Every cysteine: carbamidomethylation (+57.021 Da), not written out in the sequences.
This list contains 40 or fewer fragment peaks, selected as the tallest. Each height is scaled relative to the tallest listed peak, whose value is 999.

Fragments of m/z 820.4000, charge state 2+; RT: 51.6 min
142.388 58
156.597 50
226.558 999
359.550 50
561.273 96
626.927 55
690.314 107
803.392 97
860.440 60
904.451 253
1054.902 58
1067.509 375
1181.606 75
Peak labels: 561.273 -> y(5), 690.314 -> y(6), 803.392 -> y(7), 904.451 -> y(8), 1067.509 -> y(9)
Top candidate: IGDSSLYTIENANSR
Confidence in the match: probable
Modifications: none
Molecular formula: C68H110N20O27
Calculated monoisotopic mass: 1638.7849 Da
Error: +0.3 ppm
Matched intensity: 40%
Bonds covered: 5 of 14
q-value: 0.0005
Protein: Ricin B lectin domain-containing protein (FOMPIDRAFT_82435, S8E2V5)
Location: 58-72
Neutral mass: 1638.785 Da
Cleavage: one end was not made by the enzyme

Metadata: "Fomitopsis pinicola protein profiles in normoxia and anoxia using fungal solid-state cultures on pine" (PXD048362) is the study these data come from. The sample under study is from Fomitopsis pinicola. The peptides result from digestion with trypsin. The mass spectrometer was Orbitrap Exploris 480.